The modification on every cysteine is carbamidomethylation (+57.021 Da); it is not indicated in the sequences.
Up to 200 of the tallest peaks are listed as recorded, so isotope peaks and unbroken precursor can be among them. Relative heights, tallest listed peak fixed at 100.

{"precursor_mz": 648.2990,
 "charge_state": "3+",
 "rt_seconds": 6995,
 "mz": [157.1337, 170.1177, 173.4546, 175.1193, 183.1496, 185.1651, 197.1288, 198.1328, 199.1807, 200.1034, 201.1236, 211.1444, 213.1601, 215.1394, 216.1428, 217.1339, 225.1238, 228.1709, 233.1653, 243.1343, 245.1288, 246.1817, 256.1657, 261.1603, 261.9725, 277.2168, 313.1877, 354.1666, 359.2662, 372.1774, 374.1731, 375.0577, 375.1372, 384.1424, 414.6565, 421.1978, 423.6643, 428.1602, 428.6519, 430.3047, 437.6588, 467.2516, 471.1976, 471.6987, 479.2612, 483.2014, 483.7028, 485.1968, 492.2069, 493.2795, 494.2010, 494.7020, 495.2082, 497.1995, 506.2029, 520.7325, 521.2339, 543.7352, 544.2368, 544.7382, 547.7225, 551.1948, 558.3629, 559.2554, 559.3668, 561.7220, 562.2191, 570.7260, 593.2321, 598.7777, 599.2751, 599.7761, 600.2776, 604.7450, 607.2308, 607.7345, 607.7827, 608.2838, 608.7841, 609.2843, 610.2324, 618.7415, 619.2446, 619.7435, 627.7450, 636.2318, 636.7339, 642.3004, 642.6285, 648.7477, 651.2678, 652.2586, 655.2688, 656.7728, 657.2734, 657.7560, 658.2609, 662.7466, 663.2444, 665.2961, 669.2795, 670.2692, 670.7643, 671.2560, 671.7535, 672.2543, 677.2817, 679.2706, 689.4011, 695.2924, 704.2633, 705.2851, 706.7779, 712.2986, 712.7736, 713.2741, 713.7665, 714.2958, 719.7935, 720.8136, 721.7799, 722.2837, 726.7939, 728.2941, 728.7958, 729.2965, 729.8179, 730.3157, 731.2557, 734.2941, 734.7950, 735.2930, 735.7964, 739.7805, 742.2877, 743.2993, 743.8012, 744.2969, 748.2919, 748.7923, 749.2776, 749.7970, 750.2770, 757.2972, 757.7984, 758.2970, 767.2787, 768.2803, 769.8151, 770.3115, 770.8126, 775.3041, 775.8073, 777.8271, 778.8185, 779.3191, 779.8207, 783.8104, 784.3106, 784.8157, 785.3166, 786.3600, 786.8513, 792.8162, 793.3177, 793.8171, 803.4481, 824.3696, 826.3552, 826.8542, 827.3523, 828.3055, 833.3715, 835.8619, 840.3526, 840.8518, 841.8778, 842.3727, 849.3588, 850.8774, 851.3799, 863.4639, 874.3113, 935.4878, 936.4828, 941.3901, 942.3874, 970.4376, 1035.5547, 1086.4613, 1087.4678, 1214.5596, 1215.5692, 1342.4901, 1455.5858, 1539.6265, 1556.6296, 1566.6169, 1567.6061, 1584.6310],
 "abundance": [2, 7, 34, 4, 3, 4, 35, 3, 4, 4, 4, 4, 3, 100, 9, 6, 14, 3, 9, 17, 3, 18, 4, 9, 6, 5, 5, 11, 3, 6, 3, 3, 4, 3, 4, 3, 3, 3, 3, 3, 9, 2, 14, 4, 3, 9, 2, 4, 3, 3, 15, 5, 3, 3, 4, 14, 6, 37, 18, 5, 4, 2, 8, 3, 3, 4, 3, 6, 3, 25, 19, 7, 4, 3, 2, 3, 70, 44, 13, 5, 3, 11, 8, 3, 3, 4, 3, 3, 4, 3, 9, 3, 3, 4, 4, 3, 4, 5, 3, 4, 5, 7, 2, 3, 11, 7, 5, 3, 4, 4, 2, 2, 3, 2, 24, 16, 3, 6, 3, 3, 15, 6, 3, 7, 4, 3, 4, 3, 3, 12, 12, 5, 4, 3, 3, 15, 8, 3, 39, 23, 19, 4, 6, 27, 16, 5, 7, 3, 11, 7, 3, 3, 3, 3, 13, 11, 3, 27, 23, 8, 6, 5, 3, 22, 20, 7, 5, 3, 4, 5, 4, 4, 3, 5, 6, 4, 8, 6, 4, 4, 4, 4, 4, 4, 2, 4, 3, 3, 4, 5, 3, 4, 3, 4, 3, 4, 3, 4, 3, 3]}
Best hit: EIELEDPFENMGAALVK plus a calcium ion in place of two protons (+37.947 Da), site not determined [good]
Source protein: Chaperonin GroEL (groEL, Q8R5X7)
Taxon: Fusobacterium nucleatum
Measured neutral mass: 1941.875 Da
Labelled peaks: internal GAA at 200.1034, a2 at 215.1394, a2 M+1 at 216.1428, b2-H2O at 225.1238, y2-H2O at 228.1709, b2 at 243.1343, y2 at 246.1817, internal AAL at 256.1657, internal GAAL at 313.1877, b3-H2O at 354.1666, y3 at 359.2662, b3 at 372.1774, y4 at 430.3047, b4-H2O at 467.2516, y6 at 558.3629, y10 2+ at 559.2554, y6 M+1 at 559.3668, y11-H2O 2+ at 598.7777, y11-H2O 2+ M+1 at 599.2751, y11-H2O 2+ M+2 at 599.7761, y11-H2O 2+ M+3 at 600.2776, y11 2+ at 607.7827, y11 2+ M+1 at 608.2838, y11 2+ M+2 at 608.7841, y11 2+ M+3 at 609.2843, parent-H2O 3+ at 642.3004, parent-NH3 3+ at 642.6285, y12 2+ at 665.2961, y7 at 689.4011, y13-H2O 2+ at 720.8136, y13 2+ at 729.8179, y13 2+ M+1 at 730.3157, y14 2+ at 786.3600, y8 at 803.4481, y15-H2O 2+ at 841.8778, y15-H2O 2+ M+1 at 842.3727, y15 2+ at 850.8774, y15 2+ M+1 at 851.3799, y9 at 970.4376, y11 at 1214.5596, y11 M+1 at 1215.5692, a14 at 1556.6296, b14-H2O at 1566.6169, b14 at 1584.6310

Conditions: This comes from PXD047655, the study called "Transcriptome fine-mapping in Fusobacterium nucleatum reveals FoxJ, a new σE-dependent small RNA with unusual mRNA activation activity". Sample source (organism): Fusobacterium nucleatum subsp. nucleatum ATCC 23726. Digest: trypsin. MS/MS on Orbitrap Fusion, fragmentation by HCD.